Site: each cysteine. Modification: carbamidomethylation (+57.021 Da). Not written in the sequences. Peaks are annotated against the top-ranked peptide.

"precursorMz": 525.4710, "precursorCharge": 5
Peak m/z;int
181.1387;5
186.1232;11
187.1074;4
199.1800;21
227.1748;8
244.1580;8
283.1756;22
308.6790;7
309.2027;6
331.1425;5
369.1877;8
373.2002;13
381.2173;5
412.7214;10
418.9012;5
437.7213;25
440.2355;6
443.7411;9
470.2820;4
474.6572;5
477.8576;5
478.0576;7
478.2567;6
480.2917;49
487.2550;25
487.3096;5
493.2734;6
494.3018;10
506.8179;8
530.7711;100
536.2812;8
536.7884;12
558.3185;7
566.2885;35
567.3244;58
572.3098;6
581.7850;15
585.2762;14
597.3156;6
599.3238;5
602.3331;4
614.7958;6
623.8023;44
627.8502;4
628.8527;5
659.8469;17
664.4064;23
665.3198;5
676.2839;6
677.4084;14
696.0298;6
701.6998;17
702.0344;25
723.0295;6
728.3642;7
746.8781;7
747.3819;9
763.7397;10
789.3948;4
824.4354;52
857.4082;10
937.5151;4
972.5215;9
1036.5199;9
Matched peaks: 487.3096 y4; 244.1580 y4²⁺; 308.6790 y5²⁺ +E; 373.2002 y6²⁺ +E; 437.7213 y7²⁺ +E; 487.2550 y8²⁺ +V; 530.7711 y9²⁺ +S; 566.2885 y10²⁺ +A; 623.8023 y11²⁺ +D; 723.0295 y20³⁺; 567.3244 b12²⁺; 746.8781 b15²⁺ +PM(ox)D; 470.2820 y4-NH3; 599.3238 y5-NH3; 728.3642 y6-NH3; 857.4082 y7-NH3; 614.7958 y11-H2O²⁺; 536.2812 b6-H2O; 558.3185 b12-H2O²⁺; 186.1232 internal GK; 187.1074 internal SV; 283.1756 internal PGK; 747.3819 b15²⁺ iso1
Hits:
1. SSPGKPPRLVGGPM(ox)DASVEEEGVRR (prob. 0.90)
Matched intensity: 49%
Backbone bonds with an ion: 10 of 24
Species: Homo sapiens
Stretches of unproven order: S1-K5, P6-G12, P13-M14, G22-R25

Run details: Organism of origin: Homo sapiens. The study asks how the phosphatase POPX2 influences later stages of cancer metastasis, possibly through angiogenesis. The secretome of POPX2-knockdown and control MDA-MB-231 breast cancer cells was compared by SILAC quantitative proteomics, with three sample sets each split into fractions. Experimental condition: strain: MDA-MB-231; material: conditioned medium (secretome); method: SILAC, Q Exactive. The technique used to fragment the peptides was HCD.